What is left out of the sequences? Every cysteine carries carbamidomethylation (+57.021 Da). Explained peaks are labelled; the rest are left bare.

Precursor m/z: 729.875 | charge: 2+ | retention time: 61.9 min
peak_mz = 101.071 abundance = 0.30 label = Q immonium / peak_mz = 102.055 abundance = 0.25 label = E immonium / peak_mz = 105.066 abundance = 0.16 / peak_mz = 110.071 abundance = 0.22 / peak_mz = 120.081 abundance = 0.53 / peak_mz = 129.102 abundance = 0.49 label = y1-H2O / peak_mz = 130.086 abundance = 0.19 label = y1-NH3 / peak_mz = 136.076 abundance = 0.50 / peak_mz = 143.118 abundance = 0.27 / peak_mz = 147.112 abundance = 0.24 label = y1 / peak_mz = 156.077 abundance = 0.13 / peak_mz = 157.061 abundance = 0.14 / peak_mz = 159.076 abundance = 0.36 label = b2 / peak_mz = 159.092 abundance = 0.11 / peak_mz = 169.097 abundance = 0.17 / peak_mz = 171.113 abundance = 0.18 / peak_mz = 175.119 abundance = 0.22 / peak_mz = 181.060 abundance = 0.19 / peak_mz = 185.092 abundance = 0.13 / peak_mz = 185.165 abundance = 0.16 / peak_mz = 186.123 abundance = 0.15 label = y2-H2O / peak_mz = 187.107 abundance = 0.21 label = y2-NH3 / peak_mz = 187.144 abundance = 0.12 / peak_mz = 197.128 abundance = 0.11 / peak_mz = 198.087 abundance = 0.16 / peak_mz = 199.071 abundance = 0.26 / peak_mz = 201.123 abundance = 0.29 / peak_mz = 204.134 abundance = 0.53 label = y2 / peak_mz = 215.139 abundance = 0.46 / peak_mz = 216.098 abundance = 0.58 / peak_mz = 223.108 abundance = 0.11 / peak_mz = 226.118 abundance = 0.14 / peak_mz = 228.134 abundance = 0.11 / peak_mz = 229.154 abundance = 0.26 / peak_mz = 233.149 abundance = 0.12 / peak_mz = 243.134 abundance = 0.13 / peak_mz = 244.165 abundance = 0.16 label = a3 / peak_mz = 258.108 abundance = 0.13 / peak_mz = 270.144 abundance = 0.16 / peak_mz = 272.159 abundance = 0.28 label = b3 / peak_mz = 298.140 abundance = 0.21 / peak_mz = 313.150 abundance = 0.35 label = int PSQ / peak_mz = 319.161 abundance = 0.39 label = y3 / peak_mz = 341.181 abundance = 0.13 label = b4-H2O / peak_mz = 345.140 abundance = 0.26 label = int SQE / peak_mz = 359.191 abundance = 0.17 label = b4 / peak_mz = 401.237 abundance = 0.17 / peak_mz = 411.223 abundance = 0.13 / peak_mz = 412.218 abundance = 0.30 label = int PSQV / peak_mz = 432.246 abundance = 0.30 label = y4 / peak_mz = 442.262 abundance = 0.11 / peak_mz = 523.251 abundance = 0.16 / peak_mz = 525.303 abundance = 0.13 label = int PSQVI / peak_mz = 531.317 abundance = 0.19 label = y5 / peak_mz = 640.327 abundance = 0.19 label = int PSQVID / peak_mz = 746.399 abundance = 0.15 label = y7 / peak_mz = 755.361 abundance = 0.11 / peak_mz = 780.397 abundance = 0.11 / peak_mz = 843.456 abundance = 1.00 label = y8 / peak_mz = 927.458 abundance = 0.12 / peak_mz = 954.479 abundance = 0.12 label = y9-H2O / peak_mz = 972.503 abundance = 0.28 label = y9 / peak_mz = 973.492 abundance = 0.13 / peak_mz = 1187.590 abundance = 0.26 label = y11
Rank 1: TGISQEPSQVIDGK (99%)
Chemical formula: C61H103N17O24
Intensity explained: 50%
From protein: Integrin alpha-3 isoform X1 (itga3a, A0A8M6YWS7)
Residues: 406-419
Species: Danio rerio
Measured neutral mass: 1457.735 Da
Order not shown by the fragments: T1-G2, S8-Q9

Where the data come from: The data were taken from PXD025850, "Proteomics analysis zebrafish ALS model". Species sampled: Danio rerio. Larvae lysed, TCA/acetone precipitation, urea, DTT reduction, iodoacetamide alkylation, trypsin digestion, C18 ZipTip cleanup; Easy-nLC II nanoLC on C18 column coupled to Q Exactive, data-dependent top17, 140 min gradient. Sample conditions: material: whole larvae; time: 6 days post fertilization. Protein cleavage by trypsin. The mass spectrometer was Q Exactive.